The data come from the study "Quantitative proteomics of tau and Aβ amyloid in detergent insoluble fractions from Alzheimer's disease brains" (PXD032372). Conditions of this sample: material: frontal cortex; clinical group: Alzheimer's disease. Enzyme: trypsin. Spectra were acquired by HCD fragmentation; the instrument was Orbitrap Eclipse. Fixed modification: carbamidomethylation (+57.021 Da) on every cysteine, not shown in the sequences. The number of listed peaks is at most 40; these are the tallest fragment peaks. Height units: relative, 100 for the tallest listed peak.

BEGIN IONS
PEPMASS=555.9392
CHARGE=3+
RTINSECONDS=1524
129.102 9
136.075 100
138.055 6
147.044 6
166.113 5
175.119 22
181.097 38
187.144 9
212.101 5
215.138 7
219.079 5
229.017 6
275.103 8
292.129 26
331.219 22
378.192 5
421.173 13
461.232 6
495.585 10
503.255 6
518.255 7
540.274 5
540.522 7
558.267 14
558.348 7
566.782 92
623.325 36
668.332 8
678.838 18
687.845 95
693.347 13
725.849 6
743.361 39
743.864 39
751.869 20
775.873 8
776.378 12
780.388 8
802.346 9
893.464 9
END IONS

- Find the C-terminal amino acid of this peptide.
  The residue is arginine (R).

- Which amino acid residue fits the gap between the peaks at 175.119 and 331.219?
  A gap of 156.100 fits arginine (R), residue mass 156.101.

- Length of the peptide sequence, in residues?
  A total of 14 residues.

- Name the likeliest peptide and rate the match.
  1) YQELPNSGPPHDRR - 0.99

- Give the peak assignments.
  175.119 → y1
331.219 → y2
166.113 → y2++
461.232 → y8++
518.255 → y9++
566.782 → y10++
623.325 → y11++
687.845 → y12++
751.869 → y13++
292.129 → b2
421.173 → b3
558.267 → y10-NH3++
678.838 → y12-H2O++
743.361 → y13-NH3++
275.103 → b2-NH3
212.101 → PN internal
136.075 → imm(Y)
743.864 → y13-NH3++ isotope

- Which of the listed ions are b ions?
  b2 and b3.